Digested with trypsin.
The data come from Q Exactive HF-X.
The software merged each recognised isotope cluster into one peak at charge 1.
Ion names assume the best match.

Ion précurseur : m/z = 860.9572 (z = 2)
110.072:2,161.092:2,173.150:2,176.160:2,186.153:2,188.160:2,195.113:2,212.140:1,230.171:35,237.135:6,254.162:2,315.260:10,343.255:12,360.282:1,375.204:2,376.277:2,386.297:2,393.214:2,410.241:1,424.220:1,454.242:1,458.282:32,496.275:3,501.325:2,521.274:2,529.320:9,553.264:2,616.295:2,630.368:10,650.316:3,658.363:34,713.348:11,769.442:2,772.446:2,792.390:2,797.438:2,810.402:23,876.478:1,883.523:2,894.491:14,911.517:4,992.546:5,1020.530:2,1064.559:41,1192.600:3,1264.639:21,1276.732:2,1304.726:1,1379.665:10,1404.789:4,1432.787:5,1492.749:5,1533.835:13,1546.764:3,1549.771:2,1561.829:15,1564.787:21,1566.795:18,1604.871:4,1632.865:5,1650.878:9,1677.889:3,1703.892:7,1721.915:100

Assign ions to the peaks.
| m/z | ion |
|---|---|
| 161.092 | y2 |
| 616.295 | y6 |
| 713.348 | y7 |
| 810.402 | y8 |
| 1192.600 | y11 |
| 343.255 | b1 |
| 458.282 | b2 |
| 529.320 | b3 |
| 658.363 | b4 |
| 911.517 | b6 |
| 792.390 | y8-18 |
| 894.491 | b6-17 |
| 496.275 | b7-17^2+ |
| 315.260 | a1 |
| 501.325 | a3 |
| 630.368 | a4 |
| 883.523 | a6 |
| 393.214 | internal PPPT |
| 424.220 | internal PPTQ |
| 454.242 | internal AEPR |
| 521.274 | internal PPPTQ |
| 553.264 | internal PPTQE |
| 650.316 | internal PPPTQE |
| 230.171 | tag ion |

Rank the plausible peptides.
- [TMT6plex]-LDAEPRPPPTQEAA [99%]

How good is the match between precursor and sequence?
Calc. m/z 860.9570, error +0.2 ppm.

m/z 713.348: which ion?
m/z 713.348, ion y7, the last 7 residues (PPTQEAA), charge 1+.